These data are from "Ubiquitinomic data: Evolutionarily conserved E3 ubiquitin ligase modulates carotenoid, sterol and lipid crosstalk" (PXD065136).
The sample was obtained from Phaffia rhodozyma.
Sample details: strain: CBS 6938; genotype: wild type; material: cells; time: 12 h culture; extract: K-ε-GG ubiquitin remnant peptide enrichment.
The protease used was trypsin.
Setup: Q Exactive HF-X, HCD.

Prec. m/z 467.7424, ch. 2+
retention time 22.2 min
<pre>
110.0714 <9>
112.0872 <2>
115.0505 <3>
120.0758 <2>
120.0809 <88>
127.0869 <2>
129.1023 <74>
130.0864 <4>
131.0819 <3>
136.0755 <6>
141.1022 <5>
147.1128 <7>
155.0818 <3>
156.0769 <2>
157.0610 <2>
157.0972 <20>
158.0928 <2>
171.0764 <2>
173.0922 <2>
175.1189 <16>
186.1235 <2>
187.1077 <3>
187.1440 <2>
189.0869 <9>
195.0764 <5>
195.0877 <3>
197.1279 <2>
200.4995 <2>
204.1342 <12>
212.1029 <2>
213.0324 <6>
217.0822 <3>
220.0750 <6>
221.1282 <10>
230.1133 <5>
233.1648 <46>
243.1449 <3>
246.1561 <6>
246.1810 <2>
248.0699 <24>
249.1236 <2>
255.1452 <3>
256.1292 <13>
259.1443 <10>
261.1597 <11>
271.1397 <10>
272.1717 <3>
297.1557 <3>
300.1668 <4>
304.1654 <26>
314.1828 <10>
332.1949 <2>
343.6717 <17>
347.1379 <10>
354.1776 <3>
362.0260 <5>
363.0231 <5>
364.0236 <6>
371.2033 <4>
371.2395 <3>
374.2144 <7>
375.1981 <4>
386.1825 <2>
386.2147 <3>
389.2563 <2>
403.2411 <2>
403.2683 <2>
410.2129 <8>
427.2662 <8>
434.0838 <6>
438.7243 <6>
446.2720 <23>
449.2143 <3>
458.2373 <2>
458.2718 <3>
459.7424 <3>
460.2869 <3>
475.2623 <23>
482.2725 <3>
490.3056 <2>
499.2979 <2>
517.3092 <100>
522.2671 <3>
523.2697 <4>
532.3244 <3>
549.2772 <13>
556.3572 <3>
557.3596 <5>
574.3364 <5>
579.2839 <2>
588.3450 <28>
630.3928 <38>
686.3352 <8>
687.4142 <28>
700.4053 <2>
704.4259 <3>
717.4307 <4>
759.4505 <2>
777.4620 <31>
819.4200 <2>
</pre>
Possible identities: {"SC[+57.0215]VITGAAR": 0.99}
Precursor error: +0.0 ppm
Share of listed intensity explained: 17%
Cleavages seen: 6 of 8
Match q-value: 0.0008
Source protein: D-arabinitol 2-dehydrogenase (A0A0F7SJS2)
Species: Phaffia rhodozyma
Assignments:
ion	m/z
imm. R-NH3	112.0872
y1-NH3	158.0928
y1	175.1189
a2	220.0750
y2	246.1561
b2	248.0699
y3-NH3	300.1668
b3	347.1379
y4	374.2144
y5-NH3	458.2373
y5	475.2623
y6	588.3450
y7	687.4142
Likely also present: TFHYNPR/2 at m/z 467.73, with b2 249.1236, y2 272.1717, b3 386.1825, y3 386.2147, y4 549.2772, y5 686.3352